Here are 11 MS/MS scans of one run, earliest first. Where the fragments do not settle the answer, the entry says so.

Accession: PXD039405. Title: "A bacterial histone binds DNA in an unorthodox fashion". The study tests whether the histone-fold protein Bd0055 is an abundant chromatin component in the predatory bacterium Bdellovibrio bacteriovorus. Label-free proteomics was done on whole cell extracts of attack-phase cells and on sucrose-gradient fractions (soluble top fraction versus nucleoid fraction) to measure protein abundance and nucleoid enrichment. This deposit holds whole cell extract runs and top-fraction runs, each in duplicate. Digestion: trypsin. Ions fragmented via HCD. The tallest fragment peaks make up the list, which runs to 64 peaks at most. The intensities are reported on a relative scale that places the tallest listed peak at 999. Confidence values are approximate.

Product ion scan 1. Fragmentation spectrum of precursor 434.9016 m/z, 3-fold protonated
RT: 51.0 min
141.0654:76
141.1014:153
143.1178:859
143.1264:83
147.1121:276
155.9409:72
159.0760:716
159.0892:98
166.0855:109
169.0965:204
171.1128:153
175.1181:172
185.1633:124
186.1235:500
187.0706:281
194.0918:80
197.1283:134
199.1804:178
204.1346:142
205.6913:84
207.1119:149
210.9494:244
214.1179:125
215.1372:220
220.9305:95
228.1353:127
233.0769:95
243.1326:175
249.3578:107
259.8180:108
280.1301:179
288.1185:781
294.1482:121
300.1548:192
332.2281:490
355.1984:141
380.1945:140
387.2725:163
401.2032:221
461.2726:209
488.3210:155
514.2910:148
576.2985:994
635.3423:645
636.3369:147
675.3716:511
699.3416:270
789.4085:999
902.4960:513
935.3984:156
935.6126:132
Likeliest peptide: TGEIINVDEK(cam)K
Certainty: tentative, 45%
Could also be: TGEIINVDEKK(cam), doubtful, 30%; something unlisted, doubtful, 25%
Observed mass: 1301.683 Da
Fragment matches (best match):
141.0654  b2-H2O
147.1121  y1
159.0760  b2
186.1235  NV-CO internal
187.0706  GE internal
214.1179  NV internal
215.1372  EI-CO internal
228.1353  IN internal
243.1326  EI internal
288.1185  b3
300.1548  GEI internal
332.2281  y2
401.2032  b4
461.2726  y3
514.2910  b5
576.2985  y4
675.3716  y5
789.4085  y6
902.4960  y7

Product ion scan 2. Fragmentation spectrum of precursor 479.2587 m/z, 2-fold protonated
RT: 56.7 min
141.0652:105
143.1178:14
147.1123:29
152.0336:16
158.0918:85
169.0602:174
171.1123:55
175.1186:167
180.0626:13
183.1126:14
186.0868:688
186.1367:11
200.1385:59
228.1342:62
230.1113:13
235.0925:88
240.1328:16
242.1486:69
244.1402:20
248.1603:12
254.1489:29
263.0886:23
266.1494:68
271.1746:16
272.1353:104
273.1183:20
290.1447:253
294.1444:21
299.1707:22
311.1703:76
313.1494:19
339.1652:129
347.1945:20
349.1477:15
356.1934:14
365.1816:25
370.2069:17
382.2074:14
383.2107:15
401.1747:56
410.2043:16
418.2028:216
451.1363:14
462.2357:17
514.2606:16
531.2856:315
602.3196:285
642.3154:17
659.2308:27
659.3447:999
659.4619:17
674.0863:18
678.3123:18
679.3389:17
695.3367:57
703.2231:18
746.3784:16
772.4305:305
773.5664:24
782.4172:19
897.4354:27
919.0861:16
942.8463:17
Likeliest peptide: ANLGALQN(deam)R
Certainty: confident, 99%
PTMs: deamidation on N8; Mass error: -1.1 ppm; Observed mass: 956.503 Da
Fragment matches:
143.1178  LG-CO internal
158.0918  a2
169.0602  b2-NH3
171.1123  LG internal
175.1186  y1
186.0868  b2
200.1385  NL-CO internal
228.1342  NL internal
242.1486  LQ internal
266.1494  y4 2+
271.1746  a3
272.1353  y2-H2O
273.1183  y2-NH3
290.1447  y2
299.1707  b3
339.1652  b4-NH3
356.1934  b4
370.2069  GALQ internal
401.1747  y3-NH3
410.2043  b5-NH3
418.2028  y3
514.2606  y4-NH3
531.2856  y4
602.3196  y5
642.3154  y6-NH3
659.3447  y6
772.4305  y7

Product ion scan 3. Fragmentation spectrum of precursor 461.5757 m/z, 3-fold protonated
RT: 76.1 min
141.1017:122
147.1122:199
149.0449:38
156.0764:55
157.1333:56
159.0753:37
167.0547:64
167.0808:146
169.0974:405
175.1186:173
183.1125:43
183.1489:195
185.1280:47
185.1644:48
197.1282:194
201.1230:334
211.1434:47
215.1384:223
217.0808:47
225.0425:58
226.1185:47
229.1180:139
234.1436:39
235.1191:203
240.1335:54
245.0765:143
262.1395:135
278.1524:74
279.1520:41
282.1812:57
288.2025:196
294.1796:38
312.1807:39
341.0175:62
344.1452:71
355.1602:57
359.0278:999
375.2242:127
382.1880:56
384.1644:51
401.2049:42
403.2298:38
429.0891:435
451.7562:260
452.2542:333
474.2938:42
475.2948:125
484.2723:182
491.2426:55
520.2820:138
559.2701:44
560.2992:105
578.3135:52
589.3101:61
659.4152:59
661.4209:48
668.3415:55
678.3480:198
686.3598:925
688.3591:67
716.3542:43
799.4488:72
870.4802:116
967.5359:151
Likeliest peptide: VEDAPAIPHFASK as its M+1 isotope
Certainty: confident, 99%
PTMs: none; Observed mass: 1381.705 Da (M+1 peak)
Fragment matches:
147.1122  y1
201.1230  a2
229.1180  b2
234.1436  y2
240.1335  APA internal
282.1812  PAI internal
344.1452  b3
355.1602  DAPA internal
382.1880  PHF internal
452.2542  y4
484.2723  y9 2+
589.3101  y5
668.3415  y6-H2O
678.3480  b7-H2O
686.3598  y6
799.4488  y7
870.4802  y8
967.5359  y9

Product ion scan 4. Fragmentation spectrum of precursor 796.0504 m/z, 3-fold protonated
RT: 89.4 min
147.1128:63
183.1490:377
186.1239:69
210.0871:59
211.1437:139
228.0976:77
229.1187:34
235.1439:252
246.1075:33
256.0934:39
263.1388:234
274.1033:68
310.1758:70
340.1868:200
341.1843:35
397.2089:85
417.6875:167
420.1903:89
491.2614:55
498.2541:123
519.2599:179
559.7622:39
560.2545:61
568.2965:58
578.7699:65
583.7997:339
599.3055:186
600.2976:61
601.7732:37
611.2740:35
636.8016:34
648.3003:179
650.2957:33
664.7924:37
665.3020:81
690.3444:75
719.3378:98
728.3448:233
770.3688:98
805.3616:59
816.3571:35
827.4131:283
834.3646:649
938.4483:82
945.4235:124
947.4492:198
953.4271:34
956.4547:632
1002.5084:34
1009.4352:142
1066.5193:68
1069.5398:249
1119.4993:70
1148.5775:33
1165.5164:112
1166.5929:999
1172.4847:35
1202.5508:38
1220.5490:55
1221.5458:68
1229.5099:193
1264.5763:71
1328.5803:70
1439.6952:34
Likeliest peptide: M(ox)SK(cm)VEADLNGTPIEVETTSYK
Certainty: leaning, 65%
Could also be: something unlisted, doubtful, 35%
Observed mass: 2385.129 Da
Fragment matches:
147.1128  y1
183.1490  PI-CO internal
211.1437  PI internal
229.1187  VE internal
310.1758  y2
340.1868  PIE internal
397.2089  y3
498.2541  y4
560.2545  b10 2+
568.2965  PIEVE internal
583.7997  y10 2+
599.3055  y5
601.7732  b11-H2O 2+
650.2957  b12-H2O 2+
728.3448  y6
827.4131  y7
938.4483  y8-H2O
956.4547  y8
1069.5398  y9
1119.4993  b10
1148.5775  y10-H2O
1166.5929  y10
1220.5490  b11
1221.5458  b11 13C

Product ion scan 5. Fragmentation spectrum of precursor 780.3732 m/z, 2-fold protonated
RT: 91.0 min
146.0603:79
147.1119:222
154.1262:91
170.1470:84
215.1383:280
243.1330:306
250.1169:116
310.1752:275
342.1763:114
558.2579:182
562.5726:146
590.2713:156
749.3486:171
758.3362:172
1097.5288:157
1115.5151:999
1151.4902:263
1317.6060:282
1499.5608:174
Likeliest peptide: IETTPDMVQNVYK plus a sodium ion in place of a proton (+21.982 Da), site not determined
Certainty: tentative, 40%
Could also be: something unlisted, tentative, 60%
Observed mass: 1558.732 Da
Fragment matches:
147.1119  y1
215.1383  a2
243.1330  b2
310.1752  y2
342.1763  VQN internal
558.2579  y9 2+
1115.5151  y9
1151.4902  b10
1317.6060  y11

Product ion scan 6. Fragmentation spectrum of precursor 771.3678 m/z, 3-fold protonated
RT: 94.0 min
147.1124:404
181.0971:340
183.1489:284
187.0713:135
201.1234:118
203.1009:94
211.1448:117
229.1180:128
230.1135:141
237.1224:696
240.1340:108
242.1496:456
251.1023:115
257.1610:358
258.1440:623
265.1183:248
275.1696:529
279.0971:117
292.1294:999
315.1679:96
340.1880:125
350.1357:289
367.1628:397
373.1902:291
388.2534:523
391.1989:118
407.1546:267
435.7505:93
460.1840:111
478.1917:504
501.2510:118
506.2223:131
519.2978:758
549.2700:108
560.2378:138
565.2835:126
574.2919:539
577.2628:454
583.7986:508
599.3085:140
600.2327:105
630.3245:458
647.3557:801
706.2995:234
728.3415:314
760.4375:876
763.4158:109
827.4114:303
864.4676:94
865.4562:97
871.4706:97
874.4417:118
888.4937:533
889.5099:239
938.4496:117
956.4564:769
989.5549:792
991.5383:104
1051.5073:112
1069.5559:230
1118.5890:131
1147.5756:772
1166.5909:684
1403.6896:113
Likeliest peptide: ADYQVETTGNNETQLQMIQK as its M+1 isotope
Certainty: confident, 99%
PTMs: none; Observed mass: 2311.082 Da (M+1 peak)
Fragment matches:
147.1124  y1
187.0713  b2
201.1234  VE-CO internal
203.1009  TT internal
229.1180  VE internal
230.1135  TQ internal
242.1496  QL internal
251.1023  DY-CO internal
257.1610  y2-H2O
258.1440  y2-NH3
275.1696  y2
279.0971  DY internal
292.1294  YQ internal
350.1357  b3
373.1902  LQM internal
388.2534  y3
391.1989  YQV internal
407.1546  DYQ internal
460.1840  b4-H2O
478.1917  b4
501.2510  QLQM internal
506.2223  DYQV internal
519.2978  y4
549.2700  a5
560.2378  b5-NH3
577.2628  b5
630.3245  y5-NH3
647.3557  y5
706.2995  b6
760.4375  y6
871.4706  y7-NH3
888.4937  y7
989.5549  y8
1118.5890  y9
1403.6896  y12

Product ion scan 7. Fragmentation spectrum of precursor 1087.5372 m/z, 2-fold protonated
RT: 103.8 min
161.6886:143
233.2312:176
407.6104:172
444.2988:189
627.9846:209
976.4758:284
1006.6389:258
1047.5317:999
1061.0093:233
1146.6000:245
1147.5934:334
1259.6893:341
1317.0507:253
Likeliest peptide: QNSANN(deam)GDIIVATVDNEATVK
Certainty: doubtful, 30%
Could also be: QNSANNGDIIVATVDNEATVK as its M+1 isotope, doubtful, 15%; QN(deam)SANNGDIIVATVDNEATVK, doubtful, 5%; QNSAN(deam)NGDIIVATVDNEATVK, doubtful, 5%; something unlisted, tentative, 45%
Observed mass: 2173.060 Da
Fragment matches (best match):
976.4758  y9
1047.5317  y10
1146.6000  y11
1147.5934  y11 13C
1259.6893  y12

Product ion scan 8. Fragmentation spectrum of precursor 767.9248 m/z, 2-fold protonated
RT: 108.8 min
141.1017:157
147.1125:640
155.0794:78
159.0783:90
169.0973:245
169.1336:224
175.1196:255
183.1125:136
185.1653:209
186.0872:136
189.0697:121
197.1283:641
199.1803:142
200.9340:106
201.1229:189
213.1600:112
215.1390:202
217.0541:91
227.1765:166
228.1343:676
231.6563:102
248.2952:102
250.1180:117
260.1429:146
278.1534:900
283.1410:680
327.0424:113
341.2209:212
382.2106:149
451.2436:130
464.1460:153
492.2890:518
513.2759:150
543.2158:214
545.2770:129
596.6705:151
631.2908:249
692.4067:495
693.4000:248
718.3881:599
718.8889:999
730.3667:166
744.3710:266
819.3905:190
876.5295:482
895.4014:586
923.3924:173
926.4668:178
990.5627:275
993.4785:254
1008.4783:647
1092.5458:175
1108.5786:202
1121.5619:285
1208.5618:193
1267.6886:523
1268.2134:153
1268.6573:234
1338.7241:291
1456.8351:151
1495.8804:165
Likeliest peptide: VPANYNAITVTIMK
Certainty: fairly confident, 90%
PTMs: none; Mass error: +8.2 ppm; Observed mass: 1533.835 Da
Fragment matches:
147.1125  y1
169.1336  a2
197.1283  b2
260.1429  y2-H2O
278.1534  y2
283.1410  PAN internal
382.2106  b4
492.2890  y4
545.2770  b5
631.2908  PANYNA internal
692.4067  y6
718.3881  y13 2+
718.8889  y13 2+ 13C
730.3667  b7
876.5295  y8
926.4668  b9-H2O
990.5627  y9
1267.6886  y11
1338.7241  y12

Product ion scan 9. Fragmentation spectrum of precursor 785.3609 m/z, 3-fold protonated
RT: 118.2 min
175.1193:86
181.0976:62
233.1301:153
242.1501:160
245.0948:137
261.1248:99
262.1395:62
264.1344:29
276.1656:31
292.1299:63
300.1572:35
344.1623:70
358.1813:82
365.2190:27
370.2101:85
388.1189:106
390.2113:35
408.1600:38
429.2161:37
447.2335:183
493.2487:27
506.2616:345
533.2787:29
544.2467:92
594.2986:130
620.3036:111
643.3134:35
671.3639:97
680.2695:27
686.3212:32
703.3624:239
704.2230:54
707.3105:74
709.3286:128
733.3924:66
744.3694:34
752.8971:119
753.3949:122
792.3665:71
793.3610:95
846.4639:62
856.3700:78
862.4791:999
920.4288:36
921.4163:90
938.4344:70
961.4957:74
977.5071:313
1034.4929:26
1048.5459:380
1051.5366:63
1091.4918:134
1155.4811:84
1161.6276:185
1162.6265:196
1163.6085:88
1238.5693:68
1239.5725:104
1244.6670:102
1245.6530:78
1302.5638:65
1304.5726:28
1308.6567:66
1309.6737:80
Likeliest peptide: IQQYYQNLFGNQM(ox)DFGSQR as its M+1 isotope
Certainty: confident, 99%
PTMs: oxidation on M13; Observed mass: 2353.061 Da (M+1 peak)
Fragment matches:
175.1193  y1
242.1501  b2
292.1299  FGS internal
370.2101  b3
390.2113  y3
429.2161  y4-H2O
447.2335  y4
533.2787  b4
594.2986  y5
709.3286  y6
792.3665  y7-CH4SO
856.3700  y7
920.4288  b7-H2O
921.4163  b7-NH3
938.4344  b7
1034.4929  b8-NH3
1051.5366  b8
1091.4918  y10-CH4SO
1155.4811  y10
1238.5693  b10-NH3
1239.5725  b10-NH3 13C
1302.5638  y11

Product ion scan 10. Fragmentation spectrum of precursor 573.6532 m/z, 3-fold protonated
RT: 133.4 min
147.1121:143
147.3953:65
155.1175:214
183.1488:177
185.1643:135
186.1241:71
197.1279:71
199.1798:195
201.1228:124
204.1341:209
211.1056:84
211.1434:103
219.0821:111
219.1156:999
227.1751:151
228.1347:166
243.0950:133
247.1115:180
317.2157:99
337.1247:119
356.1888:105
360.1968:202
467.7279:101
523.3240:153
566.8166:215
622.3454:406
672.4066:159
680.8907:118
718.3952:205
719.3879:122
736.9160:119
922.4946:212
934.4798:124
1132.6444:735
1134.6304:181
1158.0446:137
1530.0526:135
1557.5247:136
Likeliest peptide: M(ox)VIVQPLDLLNQIGK with a sodium ion in place of a proton (+21.982 Da) (unlocalised)
Certainty: fairly confident, 90%
Observed mass: 1717.938 Da
Fragment matches:
147.1121  y1
183.1488  PL-CO internal
186.1241  y2-H2O
199.1798  LL-CO internal
204.1341  y2
211.1434  PL internal
219.1156  a2
227.1751  LL internal
228.1347  VQ internal
247.1115  b2
317.2157  y3
360.1968  b3
523.3240  b5-CH4SO
566.8166  y10 2+
622.3454  y11-NH3 2+
672.4066  y6
736.9160  y13 2+
922.4946  y8
934.4798  b8
1132.6444  y10

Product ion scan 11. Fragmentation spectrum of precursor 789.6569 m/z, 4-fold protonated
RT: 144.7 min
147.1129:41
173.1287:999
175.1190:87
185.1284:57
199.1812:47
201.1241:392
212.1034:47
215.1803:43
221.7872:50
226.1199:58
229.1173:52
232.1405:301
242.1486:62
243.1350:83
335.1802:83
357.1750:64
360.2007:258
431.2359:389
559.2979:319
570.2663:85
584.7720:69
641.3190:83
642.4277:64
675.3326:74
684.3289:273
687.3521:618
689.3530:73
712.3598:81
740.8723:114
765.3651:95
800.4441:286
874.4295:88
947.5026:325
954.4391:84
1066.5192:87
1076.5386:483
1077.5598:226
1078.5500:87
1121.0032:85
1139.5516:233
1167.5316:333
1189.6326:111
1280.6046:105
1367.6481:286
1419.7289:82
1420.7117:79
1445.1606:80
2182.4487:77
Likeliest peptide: SLSSEVAHAEGALDILAATELEFLQQAQGR as its M+1 isotope
Certainty: confident, 99%
PTMs: none; Observed mass: 3154.598 Da (M+1 peak)
Fragment matches:
173.1287  a2
175.1190  y1
185.1284  AL internal
201.1241  b2
229.1173  EV internal
232.1405  y2
242.1486  LQ internal
243.1350  EL internal
357.1750  b4-H2O
360.2007  y3
431.2359  y4
559.2979  y5
570.2663  b12 2+
675.3326  b14-H2O 2+
684.3289  b14 2+
687.3521  y6
740.8723  b15 2+
800.4441  y7
947.5026  y8
1076.5386  y9
1139.5516  b12
1189.6326  y10
1367.6481  b14
1419.7289  y12